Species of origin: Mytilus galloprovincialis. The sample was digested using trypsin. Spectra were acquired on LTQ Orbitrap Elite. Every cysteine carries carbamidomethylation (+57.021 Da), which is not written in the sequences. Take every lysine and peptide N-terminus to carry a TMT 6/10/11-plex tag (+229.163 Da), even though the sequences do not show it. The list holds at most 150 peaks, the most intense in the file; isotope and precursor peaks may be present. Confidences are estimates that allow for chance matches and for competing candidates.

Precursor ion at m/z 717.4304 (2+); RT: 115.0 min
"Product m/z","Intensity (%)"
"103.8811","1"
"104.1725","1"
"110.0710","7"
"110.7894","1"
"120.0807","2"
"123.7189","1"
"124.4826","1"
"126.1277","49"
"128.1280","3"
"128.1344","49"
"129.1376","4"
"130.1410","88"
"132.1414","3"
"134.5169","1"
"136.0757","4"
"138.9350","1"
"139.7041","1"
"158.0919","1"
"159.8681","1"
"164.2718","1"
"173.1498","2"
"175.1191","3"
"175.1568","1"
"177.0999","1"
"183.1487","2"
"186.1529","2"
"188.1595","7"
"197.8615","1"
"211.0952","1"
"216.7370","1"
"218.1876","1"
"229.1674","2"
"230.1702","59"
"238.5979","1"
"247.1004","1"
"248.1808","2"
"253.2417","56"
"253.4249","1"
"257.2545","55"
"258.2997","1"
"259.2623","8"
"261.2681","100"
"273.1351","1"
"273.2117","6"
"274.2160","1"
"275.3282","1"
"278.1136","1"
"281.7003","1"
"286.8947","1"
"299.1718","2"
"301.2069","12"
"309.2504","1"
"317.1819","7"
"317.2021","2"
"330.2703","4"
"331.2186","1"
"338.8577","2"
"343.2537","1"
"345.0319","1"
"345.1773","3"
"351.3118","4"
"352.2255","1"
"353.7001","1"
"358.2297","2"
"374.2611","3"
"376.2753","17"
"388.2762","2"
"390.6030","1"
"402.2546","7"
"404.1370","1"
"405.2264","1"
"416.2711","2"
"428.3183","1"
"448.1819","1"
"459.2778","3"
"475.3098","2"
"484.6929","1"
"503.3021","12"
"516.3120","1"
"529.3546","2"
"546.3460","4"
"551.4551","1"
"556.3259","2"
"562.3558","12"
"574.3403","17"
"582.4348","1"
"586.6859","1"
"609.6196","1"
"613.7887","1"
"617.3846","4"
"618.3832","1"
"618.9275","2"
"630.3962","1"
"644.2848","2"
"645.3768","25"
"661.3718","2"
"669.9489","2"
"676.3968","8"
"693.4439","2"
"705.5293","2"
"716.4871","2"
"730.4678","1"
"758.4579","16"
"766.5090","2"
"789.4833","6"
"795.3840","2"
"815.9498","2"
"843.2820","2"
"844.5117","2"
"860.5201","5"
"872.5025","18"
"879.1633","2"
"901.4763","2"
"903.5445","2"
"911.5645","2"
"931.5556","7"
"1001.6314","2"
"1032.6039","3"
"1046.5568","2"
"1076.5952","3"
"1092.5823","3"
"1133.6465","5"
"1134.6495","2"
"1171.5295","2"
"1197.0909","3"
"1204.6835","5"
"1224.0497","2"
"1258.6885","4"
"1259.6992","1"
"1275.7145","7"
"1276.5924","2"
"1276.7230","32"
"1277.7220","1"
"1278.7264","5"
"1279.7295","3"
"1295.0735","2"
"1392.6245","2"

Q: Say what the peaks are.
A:
- 376.2753: y(1)
- 562.3558: y(2)
- 676.3968: y(3)
- 789.4833: y(4)
- 860.5201: y(5)
- 931.5556: y(6)
- 1032.6039: y(7)
- 1133.6465: y(8)
- 301.2069: b(1)
- 402.2546: b(2)
- 503.3021: b(3)
- 574.3403: b(4)
- 645.3768: b(5)
- 758.4579: b(6)
- 872.5025: b(7)
- 556.3259: b(4)-18
- 273.2117: a(1)
- 374.2611: a(2)
- 475.3098: a(3)
- 546.3460: a(4)
- 617.3846: a(5)
- 730.4678: a(6)
- 844.5117: a(7)
- 299.1718: ALN internal
- 345.1773: TTAA internal
- 230.1702: whole tag
- 126.1277: reporter
- 128.1280: reporter
- 128.1344: reporter
- 129.1376: reporter
- 130.1410: reporter
- 274.2160: a(1)+i
- 618.3832: a(5)+i
- 1134.6495: y(8)+i

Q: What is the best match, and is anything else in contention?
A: ATTAALNWK
Conf.: 0.99
Not ruled out: n/a

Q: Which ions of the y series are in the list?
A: y1, y2, y3, y4, y5, y6, y7 and y8.

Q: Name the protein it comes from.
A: Sulfotransferase domain-containing protein (MGAL_10B039378, A0A8B6GB56), residues 241 to 249.

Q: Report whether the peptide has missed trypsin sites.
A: No missed cleavages.